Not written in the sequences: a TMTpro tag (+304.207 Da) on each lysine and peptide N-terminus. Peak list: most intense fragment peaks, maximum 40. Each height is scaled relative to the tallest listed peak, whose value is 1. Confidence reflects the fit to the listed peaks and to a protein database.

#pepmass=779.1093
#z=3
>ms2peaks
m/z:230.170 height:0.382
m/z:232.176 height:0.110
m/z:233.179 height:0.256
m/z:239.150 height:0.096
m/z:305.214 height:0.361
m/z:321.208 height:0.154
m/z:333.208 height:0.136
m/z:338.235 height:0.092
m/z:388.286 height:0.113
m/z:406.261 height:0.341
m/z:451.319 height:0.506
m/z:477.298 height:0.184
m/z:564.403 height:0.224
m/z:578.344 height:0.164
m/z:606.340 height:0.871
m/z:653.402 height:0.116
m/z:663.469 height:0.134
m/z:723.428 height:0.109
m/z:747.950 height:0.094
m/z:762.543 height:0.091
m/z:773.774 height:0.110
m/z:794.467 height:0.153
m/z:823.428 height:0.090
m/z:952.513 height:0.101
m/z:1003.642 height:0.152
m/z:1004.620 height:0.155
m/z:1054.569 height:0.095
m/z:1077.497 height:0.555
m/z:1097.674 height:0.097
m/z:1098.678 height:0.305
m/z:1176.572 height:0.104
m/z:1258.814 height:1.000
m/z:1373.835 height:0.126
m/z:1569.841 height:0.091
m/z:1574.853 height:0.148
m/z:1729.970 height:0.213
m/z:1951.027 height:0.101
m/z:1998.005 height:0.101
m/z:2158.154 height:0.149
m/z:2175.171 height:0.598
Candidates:
#1 TAEPSGDDVRGPSVVLK	99%
Modifications: only the fixed ones; Elemental formula: C89[13C]14H173N23[15N]4O33; Error: +0.9 ppm; Explained intensity: 56%; Backbone bonds with an ion: 11 of 16; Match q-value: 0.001; Taxon: Mus musculus; Measured neutral mass: 2334.306 Da; Cleavage: one end was not made by the enzyme
Peak labels: 1258.814 -> y9; 606.340 -> b3; 1077.497 -> b8; 451.319 -> y1; 305.214 -> intact tag; 406.261 -> b1; 564.403 -> y2; 1729.970 -> y14; 477.298 -> b2; 578.344 -> a3; 1003.642 -> y7; 663.469 -> y3; 1373.835 -> y10; 1176.572 -> b9; 762.543 -> y4

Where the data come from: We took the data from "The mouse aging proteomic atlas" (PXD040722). The sample comes from Mus musculus. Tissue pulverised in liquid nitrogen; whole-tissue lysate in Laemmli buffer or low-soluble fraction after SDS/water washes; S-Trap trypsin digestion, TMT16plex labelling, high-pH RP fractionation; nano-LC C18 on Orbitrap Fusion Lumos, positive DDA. Sample details: strain: C57BL/6J; genotype: wild type; mixed in run: ages 6, 15, 24 and 30 months. The proteins were cleaved with trypsin. The spectra were recorded on Orbitrap Fusion Lumos.